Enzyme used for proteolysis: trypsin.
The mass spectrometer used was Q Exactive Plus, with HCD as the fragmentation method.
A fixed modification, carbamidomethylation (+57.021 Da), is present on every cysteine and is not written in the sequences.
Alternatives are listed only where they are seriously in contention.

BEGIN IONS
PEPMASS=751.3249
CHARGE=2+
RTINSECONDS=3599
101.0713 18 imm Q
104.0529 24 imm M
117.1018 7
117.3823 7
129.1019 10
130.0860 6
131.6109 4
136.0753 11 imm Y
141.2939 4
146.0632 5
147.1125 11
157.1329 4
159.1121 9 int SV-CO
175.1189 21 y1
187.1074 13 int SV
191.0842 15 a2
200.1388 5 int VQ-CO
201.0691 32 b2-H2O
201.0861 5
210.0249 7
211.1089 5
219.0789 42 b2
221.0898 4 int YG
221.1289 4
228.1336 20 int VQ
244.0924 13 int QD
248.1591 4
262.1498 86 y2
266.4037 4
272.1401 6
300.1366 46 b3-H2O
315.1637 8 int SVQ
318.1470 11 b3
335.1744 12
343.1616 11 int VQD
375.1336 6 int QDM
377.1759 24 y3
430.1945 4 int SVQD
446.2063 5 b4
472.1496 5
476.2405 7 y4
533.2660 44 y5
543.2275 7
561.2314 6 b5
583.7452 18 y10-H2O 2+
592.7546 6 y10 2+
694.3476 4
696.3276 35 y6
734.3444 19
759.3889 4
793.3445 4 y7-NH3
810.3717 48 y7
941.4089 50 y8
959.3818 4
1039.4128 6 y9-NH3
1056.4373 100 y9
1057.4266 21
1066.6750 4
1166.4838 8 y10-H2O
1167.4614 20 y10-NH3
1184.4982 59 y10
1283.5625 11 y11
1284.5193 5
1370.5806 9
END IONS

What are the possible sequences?
MSVQDMNYGVDSR
Certainty: 99%